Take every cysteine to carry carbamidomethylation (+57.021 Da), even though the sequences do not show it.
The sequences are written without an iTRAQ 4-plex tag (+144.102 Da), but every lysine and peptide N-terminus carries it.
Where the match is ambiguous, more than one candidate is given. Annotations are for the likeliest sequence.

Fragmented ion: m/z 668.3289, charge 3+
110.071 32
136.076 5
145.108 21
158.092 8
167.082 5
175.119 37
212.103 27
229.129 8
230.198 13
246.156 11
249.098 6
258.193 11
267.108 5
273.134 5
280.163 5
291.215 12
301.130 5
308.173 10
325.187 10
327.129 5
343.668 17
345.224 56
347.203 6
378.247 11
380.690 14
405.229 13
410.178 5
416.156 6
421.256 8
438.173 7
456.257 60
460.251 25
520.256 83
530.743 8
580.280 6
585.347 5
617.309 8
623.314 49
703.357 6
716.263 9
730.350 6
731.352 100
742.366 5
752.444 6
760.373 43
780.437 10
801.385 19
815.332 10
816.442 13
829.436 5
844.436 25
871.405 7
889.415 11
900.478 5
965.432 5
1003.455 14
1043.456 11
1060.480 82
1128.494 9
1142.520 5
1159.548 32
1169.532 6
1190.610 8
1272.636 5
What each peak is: 175.12 is y1+ | 246.16 is y2+ | 345.22 is y3+ | 460.25 is y4+ | 623.31 is y5+ | 760.37 is y6+ | 380.69 is y6++ | 889.42 is y7+ | 1003.46 is y8+ | 1060.48 is y9+ | 530.74 is y9++ | 1159.55 is y10+ | 580.28 is y10++ | 1272.64 is y11+ | 742.37 is y13++ | 258.19 is b1+ | 405.23 is b2+ | 520.26 is b3+ | 617.31 is b4+ | 731.35 is b5+ | 844.44 is b6+ | 158.09 is y1-NH3+ | 229.13 is y2-NH3+ | 871.41 is y7-H2O+ | 1043.46 is y9-NH3+ | 1142.52 is y10-NH3+ | 456.26 is b3-CH4SO+ | 780.44 is b6-CH4SO+ | 230.20 is a1+ | 703.36 is a5+ | 816.44 is a6+ | 212.10 is int PN | 249.10 is int EH-H2O | 267.11 is int EH | 273.13 is int HY-CO | 301.13 is int HY | 325.19 is int PNI | 327.13 is int DPN | 416.16 is int HYD | 438.17 is int GNEH | 110.07 is immonium H | 136.08 is immonium Y | 145.11 is cleaved tag
Interpretation: IM(ox)DPNIVGNEHYDVAR, confident
PTMs: oxidation on M2; Monoisotopic mass: 2001.9700 Da; Precursor error: -2.6 ppm; Share of listed intensity explained: 84%; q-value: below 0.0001; Protein: ATP synthase F(1) complex catalytic subunit beta, mitochondrial (Atp5f1b, P56480); Protein positions: 407-422; Observed mass: 2001.965 Da

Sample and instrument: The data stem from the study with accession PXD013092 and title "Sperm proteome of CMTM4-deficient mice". The biological source of the sample is Mus musculus. Recorded for this sample: material: sperm; itraq mix: Cmtm4 knockout and wild type. The proteins had been digested by trypsin. The instrument was Q Exactive.